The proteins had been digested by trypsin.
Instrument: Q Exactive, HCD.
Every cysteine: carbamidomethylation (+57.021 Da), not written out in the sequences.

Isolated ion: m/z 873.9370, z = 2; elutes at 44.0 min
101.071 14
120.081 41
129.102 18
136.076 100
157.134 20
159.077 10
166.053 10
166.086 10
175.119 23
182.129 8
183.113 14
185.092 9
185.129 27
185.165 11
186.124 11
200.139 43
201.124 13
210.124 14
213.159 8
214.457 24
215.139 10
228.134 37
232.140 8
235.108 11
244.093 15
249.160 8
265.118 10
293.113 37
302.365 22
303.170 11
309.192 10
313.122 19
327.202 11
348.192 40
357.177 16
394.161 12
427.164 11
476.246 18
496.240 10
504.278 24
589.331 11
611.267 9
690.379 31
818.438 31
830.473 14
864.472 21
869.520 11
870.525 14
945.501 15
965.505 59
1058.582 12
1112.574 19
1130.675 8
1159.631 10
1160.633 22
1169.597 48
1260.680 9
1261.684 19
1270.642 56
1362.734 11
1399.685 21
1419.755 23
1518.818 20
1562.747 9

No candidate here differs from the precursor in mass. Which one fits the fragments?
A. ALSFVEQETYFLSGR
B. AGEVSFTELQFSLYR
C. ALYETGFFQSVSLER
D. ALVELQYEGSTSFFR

Selected: C, ALYETGFFQSVSLER. Matches among the b and y ions: 4 for A, 2 for B, 12 for C and 3 for D.

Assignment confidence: 0.99
Annotation: [(101.071, "immonium Q"), (120.081, "immonium F"), (136.076, "immonium Y"), (157.134, "a2"), (159.077, "internal-TG"), (175.119, "y1"), (183.113, "internal-SL-H2O"), (185.129, "b2"), (201.124, "internal-SL"), (265.118, "internal-YE-CO"), (293.113, "internal-YE"), (348.192, "b3"), (394.161, "internal-YET"), (504.278, "y4"), (690.379, "y6"), (818.438, "y7"), (965.505, "y8"), (1112.574, "y9"), (1169.597, "y10"), (1270.642, "y11"), (1399.685, "y12"), (1562.747, "y13")]